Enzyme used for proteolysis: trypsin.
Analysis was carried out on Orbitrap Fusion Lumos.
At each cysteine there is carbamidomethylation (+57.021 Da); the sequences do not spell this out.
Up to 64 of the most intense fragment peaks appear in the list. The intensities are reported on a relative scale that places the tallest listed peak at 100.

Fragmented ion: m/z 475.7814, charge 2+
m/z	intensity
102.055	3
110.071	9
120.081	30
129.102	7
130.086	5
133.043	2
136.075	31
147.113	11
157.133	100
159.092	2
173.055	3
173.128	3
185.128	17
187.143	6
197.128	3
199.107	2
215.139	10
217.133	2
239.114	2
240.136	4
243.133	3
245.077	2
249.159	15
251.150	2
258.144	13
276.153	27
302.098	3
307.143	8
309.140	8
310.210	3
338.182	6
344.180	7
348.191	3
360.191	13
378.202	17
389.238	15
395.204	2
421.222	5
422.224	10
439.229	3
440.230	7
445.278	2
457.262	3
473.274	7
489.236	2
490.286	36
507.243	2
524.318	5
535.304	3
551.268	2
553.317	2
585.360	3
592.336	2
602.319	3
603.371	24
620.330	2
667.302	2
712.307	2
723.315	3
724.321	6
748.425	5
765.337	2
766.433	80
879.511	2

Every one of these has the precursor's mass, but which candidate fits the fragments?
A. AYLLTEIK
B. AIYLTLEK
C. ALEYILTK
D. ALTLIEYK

B, namely AIYLTLEK. Match counts for b and y ions: 6 for A, 9 for B, 4 for C and 4 for D.

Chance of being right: 0.99
Fragment matches:
  102.055 imm. E
  129.102 y1-H2O
  130.086 y1-NH3
  136.075 imm. Y
  147.113 y1
  157.133 a2
  185.128 b2
  187.143 internal-LT-CO
  197.128 internal-LT-H2O
  215.139 internal-LT
  243.133 internal-LE
  258.144 y2-H2O
  276.153 y2
  344.180 internal-TLE
  348.191 b3
  360.191 internal-YLT-H2O
  378.202 internal-YLT
  389.238 y3
  457.262 internal-LTLE
  490.286 y4
  585.360 y5-H2O
  603.371 y5
  748.425 y6-H2O
  766.433 y6
  879.511 y7